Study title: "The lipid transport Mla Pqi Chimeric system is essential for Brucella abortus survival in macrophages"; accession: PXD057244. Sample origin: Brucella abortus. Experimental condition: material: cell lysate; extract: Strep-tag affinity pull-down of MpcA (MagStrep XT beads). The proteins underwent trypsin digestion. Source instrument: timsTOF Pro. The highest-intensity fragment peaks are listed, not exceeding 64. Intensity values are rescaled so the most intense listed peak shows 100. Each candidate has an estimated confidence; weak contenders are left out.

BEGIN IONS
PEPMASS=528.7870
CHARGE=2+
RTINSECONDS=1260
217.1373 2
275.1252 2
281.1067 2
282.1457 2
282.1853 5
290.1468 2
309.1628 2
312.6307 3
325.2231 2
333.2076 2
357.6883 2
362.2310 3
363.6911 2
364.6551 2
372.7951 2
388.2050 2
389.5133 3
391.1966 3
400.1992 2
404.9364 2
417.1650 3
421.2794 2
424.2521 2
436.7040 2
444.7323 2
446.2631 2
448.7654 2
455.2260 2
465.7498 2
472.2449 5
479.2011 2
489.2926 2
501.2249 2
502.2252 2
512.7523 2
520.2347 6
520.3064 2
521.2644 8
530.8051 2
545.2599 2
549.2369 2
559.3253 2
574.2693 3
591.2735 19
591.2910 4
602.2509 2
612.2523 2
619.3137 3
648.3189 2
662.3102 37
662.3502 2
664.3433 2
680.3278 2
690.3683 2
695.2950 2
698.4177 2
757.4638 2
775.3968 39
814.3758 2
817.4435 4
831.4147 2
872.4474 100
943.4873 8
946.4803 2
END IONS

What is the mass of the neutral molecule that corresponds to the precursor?
Neutral mass = 2 × (m/z − 1.00728) = 1055.559 Da.

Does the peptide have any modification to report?
No.

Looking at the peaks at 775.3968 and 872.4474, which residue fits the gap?
They sit 97.0506 apart, and that matches proline (P) (residue mass 97.0528).

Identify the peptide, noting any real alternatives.
IAPLAAETDR, 99%

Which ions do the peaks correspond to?
282.1853 → b3
290.1468 → y2
388.2050 → y7^2
391.1966 → y3
417.1650 → AETD internal
472.2449 → y9^2
502.2252 → y4-H2O
520.2347 → y4
591.2735 → y5
662.3102 → y6
775.3968 → y7
872.4474 → y8
943.4873 → y9